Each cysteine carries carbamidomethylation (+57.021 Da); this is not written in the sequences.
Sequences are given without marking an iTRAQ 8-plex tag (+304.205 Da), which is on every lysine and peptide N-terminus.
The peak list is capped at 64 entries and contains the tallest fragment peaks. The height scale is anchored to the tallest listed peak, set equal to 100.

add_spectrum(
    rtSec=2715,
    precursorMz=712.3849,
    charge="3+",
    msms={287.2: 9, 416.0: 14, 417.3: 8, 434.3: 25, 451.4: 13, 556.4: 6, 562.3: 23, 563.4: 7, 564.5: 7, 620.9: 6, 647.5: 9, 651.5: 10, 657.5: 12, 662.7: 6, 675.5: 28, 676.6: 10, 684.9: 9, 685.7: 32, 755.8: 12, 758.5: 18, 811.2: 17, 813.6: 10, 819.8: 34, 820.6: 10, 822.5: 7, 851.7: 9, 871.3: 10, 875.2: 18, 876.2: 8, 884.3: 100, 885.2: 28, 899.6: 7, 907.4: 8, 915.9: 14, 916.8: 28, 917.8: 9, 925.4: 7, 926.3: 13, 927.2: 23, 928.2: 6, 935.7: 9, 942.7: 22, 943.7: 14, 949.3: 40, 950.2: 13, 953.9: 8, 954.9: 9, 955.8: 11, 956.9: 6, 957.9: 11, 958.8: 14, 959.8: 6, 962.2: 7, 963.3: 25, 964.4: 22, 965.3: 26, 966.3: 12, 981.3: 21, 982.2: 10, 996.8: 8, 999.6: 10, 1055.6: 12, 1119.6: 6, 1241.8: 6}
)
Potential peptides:
  EQIM[Oxidation]LQIEQERLER 0.99
Modified residues: oxidation on M4 | Elemental formula: C83[13C]7H155N26[15N]O30S | Calculated monoisotopic mass: 2134.1359 Da | Intensity explained: 23% | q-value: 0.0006 | Protein: MAP7 domain-containing protein 2 (Map7d2, D4A4L4) | Position in protein: 558-571
Ions assigned: 287.2 is y2-NH3 or y4++ | 416.0 is y6++ | 417.3 is y3 | 434.3 is b1 | 556.4 is y4-NH3 | 562.3 is b2 | 563.4 is b2 isotope | 647.5 is a3 | 657.5 is y10++ or b3-H2O | 675.5 is b3 | 676.6 is b3 isotope | 822.5 is b4 | 916.8 is b12++ | 935.7 is b5 | 981.3 is b13++

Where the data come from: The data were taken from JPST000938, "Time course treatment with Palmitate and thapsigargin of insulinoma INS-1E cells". Origin (species): Rattus rattus. Conditions of this sample: material: INS-1E insulinoma cells; strain: INS-1E. Protease: trypsin. MS2 spectra: CID, acquired on LTQ Orbitrap Velos. Expect fragment mass errors of up to 0.5 m/z.